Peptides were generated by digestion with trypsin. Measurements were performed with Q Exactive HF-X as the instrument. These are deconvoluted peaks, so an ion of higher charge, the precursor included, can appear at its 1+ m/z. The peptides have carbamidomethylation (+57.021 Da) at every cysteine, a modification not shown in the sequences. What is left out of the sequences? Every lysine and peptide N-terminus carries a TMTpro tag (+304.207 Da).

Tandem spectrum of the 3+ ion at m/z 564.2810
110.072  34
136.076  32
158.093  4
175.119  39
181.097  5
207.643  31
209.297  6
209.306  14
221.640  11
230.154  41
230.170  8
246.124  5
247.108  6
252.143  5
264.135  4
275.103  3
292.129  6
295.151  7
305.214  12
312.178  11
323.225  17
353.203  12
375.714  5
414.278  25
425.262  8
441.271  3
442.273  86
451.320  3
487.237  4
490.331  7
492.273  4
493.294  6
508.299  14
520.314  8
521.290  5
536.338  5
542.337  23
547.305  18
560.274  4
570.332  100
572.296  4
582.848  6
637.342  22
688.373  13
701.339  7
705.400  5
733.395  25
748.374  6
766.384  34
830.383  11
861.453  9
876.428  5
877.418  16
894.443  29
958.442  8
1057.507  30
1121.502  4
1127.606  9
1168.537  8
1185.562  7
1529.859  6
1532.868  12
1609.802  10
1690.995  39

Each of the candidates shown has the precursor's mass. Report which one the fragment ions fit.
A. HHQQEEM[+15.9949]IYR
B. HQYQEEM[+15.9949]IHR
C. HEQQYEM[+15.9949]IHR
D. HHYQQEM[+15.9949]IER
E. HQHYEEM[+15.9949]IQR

B, namely HQYQEEM[+15.9949]IHR. b and y ions matched to peaks: 3 for A, 14 for B, 8 for C, 3 for D and 5 for E.

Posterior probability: 0.99
Fragment annotation: immonium H 110.07; immonium Y 136.08; y1-NH3 158.09; y1 175.12; b1²⁺ 221.64; int. QY-CO 264.14; int. QY 292.13; y2-NH3 295.15; cleaved tag 305.21; y2 312.18; a1 414.28; y3 425.26; b1 442.27; b5-NH3²⁺ 487.24; y4-CH4SO 508.30; a2 542.34; b6²⁺ 560.27; b2 570.33; y4 572.30; y5-CH4SO 637.34; y5 701.34; a3 705.40; b3 733.40; y6-CH4SO 766.38; y6 830.38; b4 861.45; y7-CH4SO 894.44; y7 958.44; y8-CH4SO 1057.51; y8 1121.50; y9-CH4SO 1185.56